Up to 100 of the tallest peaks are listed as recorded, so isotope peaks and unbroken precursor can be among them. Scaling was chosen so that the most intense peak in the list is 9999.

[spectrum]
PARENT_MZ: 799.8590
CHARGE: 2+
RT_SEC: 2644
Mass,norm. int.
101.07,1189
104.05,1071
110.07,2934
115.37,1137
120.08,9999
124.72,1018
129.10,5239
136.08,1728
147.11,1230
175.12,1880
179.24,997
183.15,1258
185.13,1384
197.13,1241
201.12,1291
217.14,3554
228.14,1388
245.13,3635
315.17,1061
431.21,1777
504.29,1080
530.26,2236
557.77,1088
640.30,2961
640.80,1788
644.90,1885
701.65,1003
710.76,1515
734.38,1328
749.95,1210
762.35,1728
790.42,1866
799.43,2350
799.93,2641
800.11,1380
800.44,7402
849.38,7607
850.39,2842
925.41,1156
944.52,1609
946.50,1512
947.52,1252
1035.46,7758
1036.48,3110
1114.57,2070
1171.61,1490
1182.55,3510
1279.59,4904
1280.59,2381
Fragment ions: 175.12 y1, 530.26 y4, 762.35 y6, 849.38 y7, 1035.46 y8, 1182.55 y9, 1279.59 y10, 640.30 y10++, 217.14 int FP-CO, 245.13 int FP, 431.21 int PFW, 104.05 Imm-M, 120.08 Imm-F, 640.80 y10++ iso1, 850.39 y7 iso1, 1036.48 y8 iso1, 1280.59 y10 iso1
Best hit: DGFPFWSMTPEER
How sure: high
Other contenders: none
Chemical formula: C73H99N17O22S
Monoisotopic mass: 1597.6871 Da
Backbone bonds with an ion: 7 of 12
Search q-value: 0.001
From protein: Magnetosome protein MamS/MamX domain-containing protein (C3Y92_09930, A0A4P6HKQ1)
Residues: 141-153
Residues whose order the peaks leave open: D1-F3, M8-T9, P10-E12

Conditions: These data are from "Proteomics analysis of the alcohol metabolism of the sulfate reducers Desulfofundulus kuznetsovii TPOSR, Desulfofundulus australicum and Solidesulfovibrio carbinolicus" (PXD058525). The sample: material: cells; genotype: wild type; treatment: electron donor: methanol; dose: 20 mM; medium: sulfate basal medium with cobalt and vitamin B12; time: mid-exponential phase. Enzyme used for proteolysis: trypsin. Acquisition: HCD on Orbitrap Exploris 480.